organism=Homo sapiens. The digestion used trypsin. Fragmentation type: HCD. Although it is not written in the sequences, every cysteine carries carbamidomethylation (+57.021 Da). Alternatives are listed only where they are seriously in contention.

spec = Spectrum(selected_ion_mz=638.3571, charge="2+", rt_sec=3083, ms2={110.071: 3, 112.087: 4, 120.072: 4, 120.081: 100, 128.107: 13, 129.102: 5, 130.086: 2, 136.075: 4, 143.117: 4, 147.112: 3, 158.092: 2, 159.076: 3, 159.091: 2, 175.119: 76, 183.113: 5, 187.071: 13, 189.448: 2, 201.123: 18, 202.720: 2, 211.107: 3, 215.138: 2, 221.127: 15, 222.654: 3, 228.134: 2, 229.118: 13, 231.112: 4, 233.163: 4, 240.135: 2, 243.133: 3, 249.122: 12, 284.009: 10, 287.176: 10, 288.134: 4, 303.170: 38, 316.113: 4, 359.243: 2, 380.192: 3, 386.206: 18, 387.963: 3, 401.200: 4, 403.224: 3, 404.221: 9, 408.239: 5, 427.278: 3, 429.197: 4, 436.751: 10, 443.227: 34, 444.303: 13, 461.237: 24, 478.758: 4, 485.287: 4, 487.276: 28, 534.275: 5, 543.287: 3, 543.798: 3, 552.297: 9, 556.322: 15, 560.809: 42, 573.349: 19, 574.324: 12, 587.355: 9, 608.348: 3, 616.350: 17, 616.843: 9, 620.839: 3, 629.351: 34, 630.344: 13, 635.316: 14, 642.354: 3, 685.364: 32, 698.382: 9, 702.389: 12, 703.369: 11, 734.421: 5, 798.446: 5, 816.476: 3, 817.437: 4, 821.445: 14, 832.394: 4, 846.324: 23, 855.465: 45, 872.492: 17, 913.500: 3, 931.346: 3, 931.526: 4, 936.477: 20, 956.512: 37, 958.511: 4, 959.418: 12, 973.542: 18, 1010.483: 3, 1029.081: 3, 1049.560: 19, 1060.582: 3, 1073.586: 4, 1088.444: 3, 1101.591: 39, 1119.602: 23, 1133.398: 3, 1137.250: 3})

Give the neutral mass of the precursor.
Mass (neutral) 1274.700 Da, computed as (m/z − 1.00728) × 2.

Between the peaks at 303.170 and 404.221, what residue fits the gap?
The spacing comes out at 101.051. That corresponds to threonine (T), residue mass 101.048.

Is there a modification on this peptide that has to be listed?
Yes. Modification list: acetylation on the N-terminus.

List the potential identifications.
  [Acetyl]-LFTGIEELRR	0.99

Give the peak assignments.
ion	m/z
immonium R-NH3	112.087
immonium F	120.081
a(1)	128.107
y(1)-NH3	158.092
int(TG)	159.076
y(1)	175.119
int(IE-CO)	215.138
int(FT-CO)	221.127
int(FT-H2O)	231.112
int(IE)	243.133
int(FT)	249.122
b(2)	303.170
b(3)-H2O	386.206
int(TGIE)	401.200
b(3)	404.221
y(6)^2+	408.239
y(3)-NH3	427.278
int(GIEE)	429.197
y(7)^2+	436.751
b(4)-H2O	443.227
y(3)	444.303
b(4)	461.237
y(8)-NH3^2+	478.758
y(8)^2+	487.276
y(9)-NH3^2+	552.297
y(9)^2+	560.809
y(4)	573.349
b(5)	574.324
precursor-H2O^2+	629.351
y(5)	702.389
b(6)	703.369
y(6)-NH3	798.446
y(7)-NH3	855.465
y(7)	872.492
y(8)-NH3	956.512
y(8)	973.542
b(9)	1101.591

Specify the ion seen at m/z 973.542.
What appears at m/z 973.542 is y(8), namely the last 8 residues (TGIEELRR), charge 1+.

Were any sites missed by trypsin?
1 in total, after R9.